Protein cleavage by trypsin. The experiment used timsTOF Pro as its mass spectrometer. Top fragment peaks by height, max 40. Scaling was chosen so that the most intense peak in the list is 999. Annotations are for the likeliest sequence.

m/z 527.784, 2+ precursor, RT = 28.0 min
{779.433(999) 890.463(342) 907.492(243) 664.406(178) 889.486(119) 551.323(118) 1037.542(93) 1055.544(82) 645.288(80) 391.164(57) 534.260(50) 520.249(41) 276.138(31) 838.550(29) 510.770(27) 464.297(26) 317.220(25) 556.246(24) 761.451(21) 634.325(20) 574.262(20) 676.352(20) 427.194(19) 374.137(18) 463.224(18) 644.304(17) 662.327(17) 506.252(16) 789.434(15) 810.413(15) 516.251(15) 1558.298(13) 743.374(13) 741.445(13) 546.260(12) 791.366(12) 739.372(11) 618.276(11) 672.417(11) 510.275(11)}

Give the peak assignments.
* 317.220 = y3
* 551.323 = y5
* 664.406 = y6
* 779.433 = y7
* 907.492 = y8
* 276.138 = b2
* 391.164 = b3
* 889.486 = y8-18
* 890.463 = y8-17
* 374.137 = b3-17
* 463.224 = internal-DLSF

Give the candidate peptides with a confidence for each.
FQDLSFAVK
Probability: 0.99

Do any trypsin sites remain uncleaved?
Zero.

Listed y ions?
y3, y5, y6, y7 and y8.

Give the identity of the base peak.
m/z 779.433 represents y7, namely the last 7 residues (DLSFAVK), charge 1+.